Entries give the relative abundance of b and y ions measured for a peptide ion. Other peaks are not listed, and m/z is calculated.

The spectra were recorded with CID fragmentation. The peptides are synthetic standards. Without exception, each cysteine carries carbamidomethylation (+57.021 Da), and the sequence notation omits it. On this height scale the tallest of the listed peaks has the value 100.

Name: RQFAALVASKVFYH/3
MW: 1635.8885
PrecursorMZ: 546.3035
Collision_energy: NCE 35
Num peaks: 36
156.077 9 y1+
216.621 4 b3++
252.140 1 b4++
285.167 3 b2+
287.658 3 b5++
319.140 11 y2+
344.200 12 b6++
347.190 5 y5++
390.706 9 y6++
393.735 12 b7++
426.224 19 y7++
429.253 12 b8++
432.235 7 b3+
466.208 22 y3+
472.769 10 b9++
475.758 33 y8++
503.272 17 b4+
532.300 6 y9++
536.817 29 b10++
565.277 34 y4+
574.310 81 b5+
586.351 19 b11++
603.338 3 y11++
659.885 9 b12++
676.872 6 y12++
687.394 100 b6+
693.372 19 y5+
740.901 10 y13++
741.417 36 b13++
780.404 40 y6+
786.462 68 b7+
851.441 46 y7+
857.499 31 b8+
944.531 17 b9+
950.509 9 y8+
1063.594 2 y9+

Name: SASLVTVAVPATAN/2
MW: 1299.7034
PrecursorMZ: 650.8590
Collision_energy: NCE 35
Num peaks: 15
359.193 1 b4+
458.261 9 b5+
473.235 100 y5+
559.309 6 b6+
572.304 34 y6+
643.341 14 y7+
658.377 2 b7+
729.414 20 b8+
742.409 7 y8+
828.483 55 b9+
843.457 19 y9+
942.525 2 y10+
996.572 1 b11+
1097.620 2 b12+
1168.657 7 b13+

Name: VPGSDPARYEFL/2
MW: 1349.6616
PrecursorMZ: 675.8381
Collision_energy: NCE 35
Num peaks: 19
279.170 8 y2+
341.182 2 b4+
456.209 38 b5+
472.235 1 b9++
536.757 16 b10++
553.262 1 b6+
571.276 1 y4+
610.291 32 b11++
626.304 100 y11++
727.377 2 y5+
780.400 4 b8+
895.467 77 y7+
943.463 2 b9+
1010.494 6 y8+
1072.506 13 b10+
1097.526 3 y9+
1154.548 14 y10+
1219.574 2 b11+
1251.600 2 y11+

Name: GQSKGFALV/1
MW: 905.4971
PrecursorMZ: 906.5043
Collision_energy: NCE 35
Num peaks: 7
401.214 2 b4+
458.236 4 b5+
605.304 21 b6+
634.392 11 y6+
676.341 36 b7+
721.424 22 y7+
789.425 100 b8+

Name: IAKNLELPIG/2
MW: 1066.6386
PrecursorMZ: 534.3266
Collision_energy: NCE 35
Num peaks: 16
185.128 3 b2+
189.123 2 y2+
286.176 76 y3+
313.223 1 b3+
399.260 38 y4+
427.266 2 b4+
440.269 40 b8++
442.266 8 y8++
496.811 62 b9++
540.350 4 b5+
669.393 37 b6+
755.430 3 y7+
782.477 100 b7+
879.530 4 b8+
883.525 13 y8+
954.562 2 y9+

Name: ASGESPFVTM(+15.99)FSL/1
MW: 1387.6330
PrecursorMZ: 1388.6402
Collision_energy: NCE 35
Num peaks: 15
513.238 1 y4+
614.285 8 y5+
676.294 6 b7+
713.354 9 y6+
775.362 42 b8+
860.422 2 y7+
876.410 18 b9+
957.475 100 y8+
1023.445 26 b10+
1044.507 41 y9+
1170.514 62 b11+
1173.550 2 y10+
1230.571 22 y11+
1257.546 42 b12+
1317.603 2 y12+

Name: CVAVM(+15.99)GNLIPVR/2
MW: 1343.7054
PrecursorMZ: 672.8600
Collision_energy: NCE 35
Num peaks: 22
260.106 5 b2+
274.187 2 y2+
331.143 9 b3+
371.240 100 y3+
430.212 7 b4+
458.258 2 y8++
484.324 22 y4+
507.792 2 y9++
543.310 6 y10++
577.247 4 b5+
597.408 19 y5+
634.269 2 b6+
711.451 2 y6+
748.312 1 b7+
768.473 9 y7+
861.396 10 b8+
915.508 14 y8+
974.480 66 b9+
1014.576 9 y9+
1071.533 2 b10+
1085.614 14 y10+
1170.601 3 b11+

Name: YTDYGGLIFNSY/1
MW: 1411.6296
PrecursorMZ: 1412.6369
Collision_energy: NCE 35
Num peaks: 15
530.225 3 y4+
543.209 3 b4+
643.309 8 y5+
657.251 6 b6+
756.393 5 y6+
770.336 37 b7+
813.414 6 y7+
870.436 18 y8+
883.420 100 b8+
1030.488 61 b9+
1033.499 19 y9+
1144.531 44 b10+
1148.526 7 y10+
1231.563 61 b11+
1249.573 3 y11+

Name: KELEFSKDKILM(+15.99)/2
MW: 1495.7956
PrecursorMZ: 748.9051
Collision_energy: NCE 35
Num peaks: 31
258.145 6 b2+
279.137 28 y2+
367.690 1 b6++
371.229 15 b3+
382.223 4 y6++
392.221 3 y3+
425.739 13 y7++
489.251 3 b8++
499.273 3 y8++
500.271 8 b4+
520.316 14 y4+
553.298 5 b9++
563.794 20 y9++
609.840 27 b10++
620.336 25 y10++
635.343 14 y5+
647.340 9 b5+
666.382 100 b11++
684.858 42 y11++
734.372 5 b6+
763.438 6 y6+
850.470 24 y7+
862.467 9 b7+
977.494 13 b8+
997.539 27 y8+
1105.589 13 b9+
1126.581 9 y9+
1218.673 18 b10+
1239.665 14 y10+
1331.757 11 b11+
1368.708 3 y11+

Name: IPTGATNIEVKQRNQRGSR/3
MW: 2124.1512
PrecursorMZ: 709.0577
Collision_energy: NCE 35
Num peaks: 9
614.853 17 y10++
679.374 4 y11++
792.938 4 y13++
843.461 21 y14++
878.980 12 y15++
907.491 50 y16++
958.014 100 y17++
976.027 4 b18++
1006.541 29 y18++

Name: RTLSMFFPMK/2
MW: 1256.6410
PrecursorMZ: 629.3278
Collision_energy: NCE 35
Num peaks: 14
278.153 4 y2+
375.206 40 y3+
442.228 2 b7++
490.755 6 b8++
522.274 8 y4+
589.313 5 b5+
669.343 2 y5+
736.381 19 b6+
800.383 1 y6+
883.449 100 b7+
887.415 1 y7+
1000.499 1 y8+
1101.547 4 y9+
1111.543 22 b9+

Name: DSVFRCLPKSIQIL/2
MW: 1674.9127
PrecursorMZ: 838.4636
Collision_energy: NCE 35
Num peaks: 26
373.245 2 y3+
439.713 2 b7++
536.315 2 y9++
552.287 2 b9++
573.361 1 y5+
595.803 4 b10++
605.304 6 b5+
614.366 3 y10++
652.345 4 b11++
687.900 4 y11++
701.456 3 y6+
716.374 18 b12++
737.434 7 y12++
765.335 10 b6+
772.916 43 b13++
780.950 35 y13++
798.508 27 y7+
878.419 100 b7+
911.592 2 y8+
975.472 7 b8+
1071.623 2 y9+
1103.567 23 b9+
1190.599 4 b10+
1227.724 2 y10+
1303.683 16 b11+
1431.741 2 b12+

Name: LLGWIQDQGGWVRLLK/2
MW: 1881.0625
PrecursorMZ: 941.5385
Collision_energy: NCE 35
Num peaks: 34
284.197 2 b3+
373.281 3 y3+
470.276 15 b4+
528.819 5 y9++
529.382 17 y4+
583.360 8 b5+
628.450 14 y5+
650.362 2 y11++
706.904 19 y12++
711.419 7 b6+
755.402 22 b13++
799.944 27 y13++
811.944 25 b14++
814.530 12 y6+
826.446 41 b7+
828.454 66 y14++
868.486 15 b15++
871.551 29 y7+
884.996 31 y15++
928.573 32 y8+
954.504 3 b8+
1011.526 5 b9+
1056.631 100 y9+
1068.547 5 b10+
1171.658 37 y10+
1254.627 5 b11+
1299.717 49 y11+
1353.695 8 b12+
1412.801 27 y12+
1509.796 14 b13+
1598.880 5 y13+
1622.880 10 b14+
1655.902 7 y14+
1735.964 12 b15+

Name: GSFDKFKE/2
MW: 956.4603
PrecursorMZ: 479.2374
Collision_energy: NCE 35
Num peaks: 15
145.061 3 b2+
148.060 4 y1+
276.155 9 y2+
292.129 2 b3+
333.676 6 y5++
405.711 6 b7++
407.156 100 b4+
423.224 4 y3+
450.727 33 y7++
535.251 2 b5+
551.319 33 y4+
666.346 49 y5+
682.320 7 b6+
810.414 7 b7+
813.414 21 y6+